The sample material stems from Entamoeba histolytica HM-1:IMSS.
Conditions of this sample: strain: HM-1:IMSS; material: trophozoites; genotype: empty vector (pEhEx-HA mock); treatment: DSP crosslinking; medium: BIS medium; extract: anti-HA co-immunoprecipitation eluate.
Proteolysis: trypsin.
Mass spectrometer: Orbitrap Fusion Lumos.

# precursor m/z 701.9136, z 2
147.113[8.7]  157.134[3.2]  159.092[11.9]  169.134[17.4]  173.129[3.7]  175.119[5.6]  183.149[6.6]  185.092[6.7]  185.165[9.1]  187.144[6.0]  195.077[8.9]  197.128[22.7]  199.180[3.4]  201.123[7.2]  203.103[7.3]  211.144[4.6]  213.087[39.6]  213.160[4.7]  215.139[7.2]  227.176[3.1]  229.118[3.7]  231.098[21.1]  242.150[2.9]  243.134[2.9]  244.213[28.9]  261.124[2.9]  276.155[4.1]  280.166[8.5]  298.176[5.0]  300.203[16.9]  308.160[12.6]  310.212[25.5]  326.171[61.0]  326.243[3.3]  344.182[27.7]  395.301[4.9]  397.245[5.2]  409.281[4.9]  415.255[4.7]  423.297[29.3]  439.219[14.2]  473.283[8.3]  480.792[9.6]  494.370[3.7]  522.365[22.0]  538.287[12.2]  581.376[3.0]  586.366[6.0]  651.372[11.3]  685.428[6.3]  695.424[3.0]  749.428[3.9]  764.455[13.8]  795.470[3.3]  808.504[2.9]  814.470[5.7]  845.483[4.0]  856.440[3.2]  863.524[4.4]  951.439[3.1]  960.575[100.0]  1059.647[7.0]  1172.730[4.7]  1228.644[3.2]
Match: ETLVPVILVYEK
Probability correct: 0.99
Modified residues: none
Molecular formula: C67H111N13O19
Precursor mass error: +0.5 ppm
Explained intensity: 71%
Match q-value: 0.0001
Protein: Uncharacterized protein (EHI_019070, C4M8A0)
Protein positions: 665-676
Organism: Entamoeba histolytica
Peak identities: 147.113 is y1, 169.134 is VP-CO internal, 185.165 is LV-CO internal, 187.144 is TL-CO internal, 197.128 is VP internal, 199.180 is IL-CO internal, 203.103 is a2, 213.087 is b2-H2O, 213.160 is LV internal, 215.139 is TL internal, 227.176 is IL internal, 231.098 is b2, 276.155 is y2, 310.212 is LVP internal, 326.171 is b3-H2O, 326.243 is VIL internal, 344.182 is b3, 409.281 is LVPV internal, 423.297 is PVIL internal, 439.219 is y3, 480.792 is y8++, 522.365 is PVILV internal, 538.287 is y4, 651.372 is y5, 685.428 is PVILVY internal, 764.455 is y6, 863.524 is y7, 960.575 is y8, 1059.647 is y9, 1172.730 is y10